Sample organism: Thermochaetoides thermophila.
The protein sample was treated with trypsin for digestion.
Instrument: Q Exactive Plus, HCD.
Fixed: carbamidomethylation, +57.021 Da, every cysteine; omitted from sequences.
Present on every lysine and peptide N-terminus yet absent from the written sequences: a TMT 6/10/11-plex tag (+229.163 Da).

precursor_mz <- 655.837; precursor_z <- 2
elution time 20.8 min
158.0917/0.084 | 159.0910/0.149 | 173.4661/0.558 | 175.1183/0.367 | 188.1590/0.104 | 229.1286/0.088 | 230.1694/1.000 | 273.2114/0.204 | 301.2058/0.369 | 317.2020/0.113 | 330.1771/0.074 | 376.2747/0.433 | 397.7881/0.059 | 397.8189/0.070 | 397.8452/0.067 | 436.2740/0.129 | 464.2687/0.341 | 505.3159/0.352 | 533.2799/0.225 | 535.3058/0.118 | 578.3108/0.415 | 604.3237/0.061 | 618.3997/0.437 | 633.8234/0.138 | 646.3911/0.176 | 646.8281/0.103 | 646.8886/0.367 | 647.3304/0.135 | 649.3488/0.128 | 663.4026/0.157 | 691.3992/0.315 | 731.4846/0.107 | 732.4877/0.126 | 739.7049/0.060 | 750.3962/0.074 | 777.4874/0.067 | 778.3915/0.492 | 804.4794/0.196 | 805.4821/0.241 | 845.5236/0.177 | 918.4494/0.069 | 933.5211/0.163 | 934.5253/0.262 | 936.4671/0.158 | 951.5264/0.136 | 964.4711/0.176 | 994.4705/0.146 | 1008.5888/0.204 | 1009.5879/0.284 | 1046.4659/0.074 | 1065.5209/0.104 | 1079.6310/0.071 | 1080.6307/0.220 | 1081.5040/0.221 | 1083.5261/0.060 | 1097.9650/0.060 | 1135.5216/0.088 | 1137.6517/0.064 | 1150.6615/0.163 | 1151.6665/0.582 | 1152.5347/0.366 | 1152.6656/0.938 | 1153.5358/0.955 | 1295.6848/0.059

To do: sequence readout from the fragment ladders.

A neutral mass of 1309.659 Da follows from the precursor at m/z 655.837 with charge 2+.

Starting from water plus a proton (19.018), the y series reads from the C-terminus:
y1 175.1183: +156.1005 = R
y(n) 533.2799: +358.1616 = an unassigned stretch
y(n) 994.4705: +461.1906 = an unassigned stretch
Between the last y ion and the whole peptide (MH+): 316.20 = S with the terminal +229.16

Reading from the N-terminal end, the b series starts at a proton (1.007):
b1 317.2020: +316.1947 = S with the terminal +229.16
b2 464.2687: +147.0667 = F
b3 535.3058: +71.0371 = A
b4 649.3488: +114.0430 = N
b5 778.3915: +129.0427 = E
b6 964.4711: +186.0796 = W
b7 1065.5209: +101.0498 = T
Interval from the last b ion to the full peptide (MH+ less H2O): 227.14 = maybe A + R, or L/I + N, or Q + V; order not shown

Joining the ladders at b 1065.5209 and y 175.1183: 71.03 = A

Peptide: SFANEWTAR | calculated mass: 1309.662 Da.

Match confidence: 99%
Annotation:
y(1)+ 175.1183
y(4)+ 533.2799
y(8)+ 994.4705
b(1)+ 317.2020
b(2)+ 464.2687
b(3)+ 535.3058
b(4)+ 649.3488
b(5)+ 778.3915
b(6)+ 964.4711
b(7)+ 1065.5209
y(1)-NH3+ 158.0917
y(2)-NH3+ 229.1286
y(3)-NH3+ 330.1771
a(2)+ 436.2740
a(5)+ 750.3962
precursor-H2O++ 646.8281
immonium W 159.0910
cleaved tag 230.1694
precursor-H2O++ iso1 647.3304
Likely co-fragmented peptide: AYNIIEK (2+, m/z 654.90): y(1)+ 376.2747, y(2)+ 505.3159, b(3)+ 578.3108, y(3)+ 618.3997, b(4)+ 691.3992, y(4)+ 731.4846, b(5)+ 804.4794, y(5)+ 845.5236, b(6)+ 933.5211, y(6)+ 1008.5888